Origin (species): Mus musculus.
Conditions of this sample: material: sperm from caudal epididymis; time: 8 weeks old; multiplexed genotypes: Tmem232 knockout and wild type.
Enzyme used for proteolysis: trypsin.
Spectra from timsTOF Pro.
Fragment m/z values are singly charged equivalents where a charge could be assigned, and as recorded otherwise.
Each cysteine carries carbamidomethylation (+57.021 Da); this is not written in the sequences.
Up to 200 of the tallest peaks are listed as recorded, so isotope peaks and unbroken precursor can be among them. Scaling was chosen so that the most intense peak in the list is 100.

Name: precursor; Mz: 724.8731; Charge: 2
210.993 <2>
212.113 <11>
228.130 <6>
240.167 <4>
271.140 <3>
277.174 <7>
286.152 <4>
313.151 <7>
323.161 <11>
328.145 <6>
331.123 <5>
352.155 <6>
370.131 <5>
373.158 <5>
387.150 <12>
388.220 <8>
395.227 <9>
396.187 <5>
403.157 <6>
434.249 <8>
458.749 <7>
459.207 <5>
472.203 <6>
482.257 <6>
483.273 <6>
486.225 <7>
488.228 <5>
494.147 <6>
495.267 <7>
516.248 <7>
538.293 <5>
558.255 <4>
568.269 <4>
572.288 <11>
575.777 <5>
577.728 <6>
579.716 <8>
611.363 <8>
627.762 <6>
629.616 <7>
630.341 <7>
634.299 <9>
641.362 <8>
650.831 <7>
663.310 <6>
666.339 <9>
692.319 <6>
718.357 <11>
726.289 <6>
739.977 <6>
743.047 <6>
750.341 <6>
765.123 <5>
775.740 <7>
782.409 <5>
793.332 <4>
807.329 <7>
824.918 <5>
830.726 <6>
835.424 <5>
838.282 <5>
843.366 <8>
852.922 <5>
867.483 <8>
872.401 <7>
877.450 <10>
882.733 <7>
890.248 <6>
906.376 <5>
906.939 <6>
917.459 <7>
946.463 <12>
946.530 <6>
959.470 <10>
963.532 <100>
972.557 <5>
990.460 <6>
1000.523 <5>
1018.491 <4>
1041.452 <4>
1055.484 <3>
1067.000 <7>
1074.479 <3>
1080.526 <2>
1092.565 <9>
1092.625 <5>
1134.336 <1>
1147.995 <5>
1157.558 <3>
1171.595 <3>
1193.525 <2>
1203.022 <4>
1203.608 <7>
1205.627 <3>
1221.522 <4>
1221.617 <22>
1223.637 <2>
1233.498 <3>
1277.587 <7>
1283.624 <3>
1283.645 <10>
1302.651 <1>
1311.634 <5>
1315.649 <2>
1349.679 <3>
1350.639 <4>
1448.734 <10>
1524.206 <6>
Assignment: VQEEPPQTFFVK, 0.90
Modifications: none; Molecular formula: C68H101N15O20; Mass error: -2.1 ppm; Bond coverage: 6 of 11
Annotated peaks: 387.150 int(QEE), 486.225 b4, 641.362 y5, 663.310 b6-NH3, 666.339 y11-H2O²⁺, 718.357 int(PPQTFF), 963.532 y8, 1092.565 y9, 1203.608 y10-H2O, 1221.617 y10, 1302.651 b11, 1349.679 y11